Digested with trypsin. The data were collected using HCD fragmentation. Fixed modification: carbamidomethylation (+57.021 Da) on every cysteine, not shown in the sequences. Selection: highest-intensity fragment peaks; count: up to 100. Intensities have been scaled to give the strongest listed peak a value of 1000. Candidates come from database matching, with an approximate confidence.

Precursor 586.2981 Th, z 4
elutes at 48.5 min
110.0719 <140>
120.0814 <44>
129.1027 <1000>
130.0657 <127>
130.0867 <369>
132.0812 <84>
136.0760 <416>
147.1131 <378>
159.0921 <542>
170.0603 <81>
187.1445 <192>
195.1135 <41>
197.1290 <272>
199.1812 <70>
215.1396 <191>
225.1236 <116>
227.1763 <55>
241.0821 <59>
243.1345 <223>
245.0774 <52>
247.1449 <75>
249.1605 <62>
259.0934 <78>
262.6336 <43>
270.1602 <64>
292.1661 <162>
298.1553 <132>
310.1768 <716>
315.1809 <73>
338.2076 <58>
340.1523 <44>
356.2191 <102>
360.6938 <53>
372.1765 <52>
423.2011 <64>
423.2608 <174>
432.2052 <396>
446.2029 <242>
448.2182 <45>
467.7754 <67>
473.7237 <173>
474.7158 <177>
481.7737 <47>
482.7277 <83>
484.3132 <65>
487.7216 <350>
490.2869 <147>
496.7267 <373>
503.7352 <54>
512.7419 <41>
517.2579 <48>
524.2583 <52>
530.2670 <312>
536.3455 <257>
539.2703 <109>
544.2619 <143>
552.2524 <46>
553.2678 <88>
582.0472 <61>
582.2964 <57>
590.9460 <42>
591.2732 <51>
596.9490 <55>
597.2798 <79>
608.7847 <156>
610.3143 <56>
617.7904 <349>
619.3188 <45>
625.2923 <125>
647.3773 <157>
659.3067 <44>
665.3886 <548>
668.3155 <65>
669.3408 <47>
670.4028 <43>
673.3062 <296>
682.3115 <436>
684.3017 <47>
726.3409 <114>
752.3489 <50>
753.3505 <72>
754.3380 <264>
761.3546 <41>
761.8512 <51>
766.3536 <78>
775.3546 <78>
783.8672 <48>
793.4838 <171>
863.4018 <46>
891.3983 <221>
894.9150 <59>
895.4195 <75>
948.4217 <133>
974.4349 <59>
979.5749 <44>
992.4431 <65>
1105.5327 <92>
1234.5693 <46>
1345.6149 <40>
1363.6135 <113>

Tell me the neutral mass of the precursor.
By the relation M = (m/z − 1.00728) × 4, M is 2341.163 Da.

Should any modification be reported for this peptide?
Yes, the peptide bears cyclisation to pyroglutamate on the N-terminus.

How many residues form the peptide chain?
It contains 18 residues.

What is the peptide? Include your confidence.
1) [Gln->pyro-Glu]-QLDEREHTIEEWKELIYK (prob. 0.99)

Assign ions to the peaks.
147.11 -> y1; 310.18 -> y2; 423.26 -> y3; 536.35 -> y4; 665.39 -> y5; 793.48 -> y6; 490.29 -> y7^2+; 530.27 -> y16^4+; 225.12 -> b2; 340.15 -> b3; 625.29 -> b5; 754.34 -> b6; 891.40 -> b7; 446.20 -> b7^2+; 992.44 -> b8; 496.73 -> b8^2+; 1105.53 -> b9; 553.27 -> b9^2+; 1234.57 -> b10; 617.79 -> b10^2+; 1363.61 -> b11; 682.31 -> b11^2+; 775.35 -> b12^2+; 129.10 -> y1-18; 130.09 -> y1-17; 292.17 -> y2-18; 647.38 -> y5-18; 481.77 -> y7-17^2+; 974.43 -> b8-18; 487.72 -> b8-18^2+; 544.26 -> b9-18^2+; 608.78 -> b10-18^2+; 1345.61 -> b11-18; 673.31 -> b11-18^2+; 766.35 -> b12-18^2+; 894.92 -> b14-18^2+; 197.13 -> a2; 726.34 -> a6; 863.40 -> a7; 582.05 -> parent-17^4+; 187.14 -> int. TI-28; 199.18 -> int. LI-28; 215.14 -> int. TI; 227.18 -> int. LI; 241.08 -> int. EE-18; 243.13 -> int. IE; 245.08 -> int. DE; 259.09 -> int. EE; 315.18 -> int. WK; 338.21 -> int. ELI-18; 356.22 -> int. ELI; 372.18 -> int. IEE; 484.31 -> int. KELI; 524.26 -> int. REHT; 552.25 -> int. EREH; 110.07 -> H immonium; 136.08 -> Y immonium; 159.09 -> W immonium; 582.30 -> parent-17^4+ 13C; 895.42 -> b14-18^2+ 13C